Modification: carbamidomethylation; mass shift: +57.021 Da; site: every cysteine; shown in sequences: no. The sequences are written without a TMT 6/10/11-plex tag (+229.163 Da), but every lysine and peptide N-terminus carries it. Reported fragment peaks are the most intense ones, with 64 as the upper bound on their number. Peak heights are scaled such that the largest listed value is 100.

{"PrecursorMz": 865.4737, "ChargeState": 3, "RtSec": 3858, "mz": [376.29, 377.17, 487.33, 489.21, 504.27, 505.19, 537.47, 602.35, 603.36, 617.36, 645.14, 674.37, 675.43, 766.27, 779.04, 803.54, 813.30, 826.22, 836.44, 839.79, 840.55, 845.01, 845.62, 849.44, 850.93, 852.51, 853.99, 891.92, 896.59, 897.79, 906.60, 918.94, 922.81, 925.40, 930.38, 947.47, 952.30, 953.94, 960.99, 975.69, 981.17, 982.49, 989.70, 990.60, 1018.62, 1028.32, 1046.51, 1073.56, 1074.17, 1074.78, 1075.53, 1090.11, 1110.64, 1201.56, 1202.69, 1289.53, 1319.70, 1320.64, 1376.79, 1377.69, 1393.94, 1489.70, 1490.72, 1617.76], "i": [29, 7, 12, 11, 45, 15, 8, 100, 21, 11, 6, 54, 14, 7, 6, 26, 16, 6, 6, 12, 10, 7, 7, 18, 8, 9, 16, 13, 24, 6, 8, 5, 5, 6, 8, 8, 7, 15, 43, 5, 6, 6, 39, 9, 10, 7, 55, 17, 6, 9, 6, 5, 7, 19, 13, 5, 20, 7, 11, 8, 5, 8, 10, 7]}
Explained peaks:
ion	m/z
y1+ +K	376.29
y2+ +Q	504.27
y3+ +L	617.36
y4+ +G	674.37
y5+ +E	803.54
y13++	891.92
b2+ +CV	489.21
b3+ +I	602.35
b5+ +PN	813.30
b7+ +FI	1073.56
b8+ +Q	1201.56
b11++ +SQD	766.27
b12++ +F	839.79
b13++ +L	896.59
b14++ +E	960.99
b15++ +G	989.70
y2-NH3+	487.33
b16++ or y7-NH3+	1046.51
y1+ M+1	377.17
y2+ M+1	505.19
b3+ M+1	603.36
y4+ M+1	675.43
b8+ M+1	1202.69
Top hit: CVIPNFIQSQDFLEGLQK - confident
Theoretical neutral mass: 2593.3980 Da | Mass error: +0.5 ppm | Share of listed intensity explained: 64% | Bonds covered: 12 of 17 | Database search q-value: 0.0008 | From protein: Prolyl 3-hydroxylase OGFOD1 (OGFOD1, Q8N543)

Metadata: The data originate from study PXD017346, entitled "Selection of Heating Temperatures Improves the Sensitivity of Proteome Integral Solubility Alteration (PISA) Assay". The sample was sourced from Homo sapiens. Experimental condition: material: cell line lysate. Proteins were subjected to digestion with trypsin. Mass spectrometer Orbitrap Fusion, fragmentation CID. Expect fragment mass errors of up to 0.5 m/z.